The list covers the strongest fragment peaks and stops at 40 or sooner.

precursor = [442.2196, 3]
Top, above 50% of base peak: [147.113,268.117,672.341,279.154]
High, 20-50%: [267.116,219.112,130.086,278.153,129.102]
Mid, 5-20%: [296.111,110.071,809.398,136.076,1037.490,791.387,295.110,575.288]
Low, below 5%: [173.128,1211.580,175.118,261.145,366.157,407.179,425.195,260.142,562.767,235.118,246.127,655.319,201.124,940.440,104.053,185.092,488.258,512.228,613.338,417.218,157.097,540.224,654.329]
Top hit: ISSPMHPSAGGQR, 99%
Monoisotopic mass: 1323.6354 Da; Error: +1.2 ppm
Identified fragments: 104.053 is immonium M, 110.071 is immonium H, 173.128 is a2, 175.118 is y1, 201.124 is b2, 366.157 is internal PMH, 417.218 is y4, 488.258 is y5, 562.767 is y11 2+, 575.288 is y6, 654.329 is y7-H2O, 655.319 is y7-NH3, 672.341 is y7, 791.387 is y8-H2O, 809.398 is y8, 940.440 is y9, 1037.490 is y10

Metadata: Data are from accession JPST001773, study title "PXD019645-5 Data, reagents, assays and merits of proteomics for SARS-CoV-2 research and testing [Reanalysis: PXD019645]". The digest was prepared with trypsin. Recorded on Orbitrap Fusion Lumos.